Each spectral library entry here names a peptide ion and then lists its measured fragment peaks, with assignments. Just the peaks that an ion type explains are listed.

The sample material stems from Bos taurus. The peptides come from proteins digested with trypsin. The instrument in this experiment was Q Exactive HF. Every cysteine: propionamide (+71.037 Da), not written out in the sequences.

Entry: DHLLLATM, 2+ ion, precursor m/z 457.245
74.060: 20 = immonium T
86.097: 100 = immonium L/I
104.053: 24 = immonium M
110.071: 15 = immonium H
150.058: 35 = y1
173.091: 4 = int(AT)
199.180: 4 = int(LL-CO)
227.175: 4 = int(LL)
233.096: 4 = y2-H2O
251.105: 12 = y2
253.092: 16 = b2
304.132: 10 = y3-H2O
366.177: 17 = b3
390.724: 3 = y7-H2O 2+
479.261: 13 = b4
592.343: 8 = b5
663.377: 8 = b6
Est. probability: 99%

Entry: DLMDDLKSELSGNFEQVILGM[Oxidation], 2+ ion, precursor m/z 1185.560
166.053: 49 = y1
201.124: 15 = a2
223.074: 100 = y2
229.118: 23 = b2
284.197: 13 = int(ILG)
336.159: 93 = y3
449.242: 35 = y4
548.317: 15 = y5
590.204: 20 = b5
783.360: 24 = b14 2+
961.452: 29 = b17 2+
1160.541: 27 = b10
1229.592: 14 = b11-H2O
1418.635: 17 = b13
2034.951: 19 = b18
Est. probability: 99%